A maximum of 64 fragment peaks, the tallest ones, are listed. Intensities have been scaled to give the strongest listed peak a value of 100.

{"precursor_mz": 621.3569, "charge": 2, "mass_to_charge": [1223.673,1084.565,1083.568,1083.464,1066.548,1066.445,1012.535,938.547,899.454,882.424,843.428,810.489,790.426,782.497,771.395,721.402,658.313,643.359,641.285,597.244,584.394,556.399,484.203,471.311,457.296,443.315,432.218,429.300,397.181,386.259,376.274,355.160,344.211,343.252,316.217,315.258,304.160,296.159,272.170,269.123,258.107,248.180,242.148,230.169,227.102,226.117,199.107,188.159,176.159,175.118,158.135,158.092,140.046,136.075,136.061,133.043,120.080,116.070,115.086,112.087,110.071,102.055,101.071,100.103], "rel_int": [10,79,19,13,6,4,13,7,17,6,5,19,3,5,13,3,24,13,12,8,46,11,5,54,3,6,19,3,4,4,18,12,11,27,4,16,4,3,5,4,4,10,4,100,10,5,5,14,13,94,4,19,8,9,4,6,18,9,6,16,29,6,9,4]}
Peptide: [+229.1629]-LQLPEQER [confident]
Mods: a TMT 6/10/11-plex tag on the N-terminus; Theoretical neutral mass: 1240.6978 Da; Precursor mass error: +1.1 ppm; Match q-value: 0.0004; Source protein: non-specific serine/threonine protein kinase (NEMVEDRAFT_v1g202901, A7RVW0); Taxon: Nematostella vectensis; Measured neutral mass: 1240.699 Da; Residues whose order the peaks leave open: P4-E5
Peak labels: imm. Q (101.071); imm. E (102.055); imm. R-NH3 (112.087); y1-NH3 (158.092); y1 (175.118); internal PE-CO (199.107); internal PE (227.102); tag ion (230.169); internal QL (242.148); internal EQ (258.107); y2 (304.160); a1 (315.258); b1 (343.252); internal PEQ (355.160); y3 (432.218); a2 (443.315); b2 (471.311); internal PEQE (484.203); a3 (556.399); b3 (584.394); y5-NH3 (641.285); y5 (658.313); y6 (771.395); a5 (782.497); b5 (810.489); y7-NH3 (882.424); y7 (899.454); b6 (938.547)

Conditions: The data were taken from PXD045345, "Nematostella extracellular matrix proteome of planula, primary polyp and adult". Source organism: Nematostella vectensis. Experimental condition: material: decellularized mesoglea (extracellular matrix). The peptides come from proteins digested with trypsin. Instrument for these spectra: Q Exactive.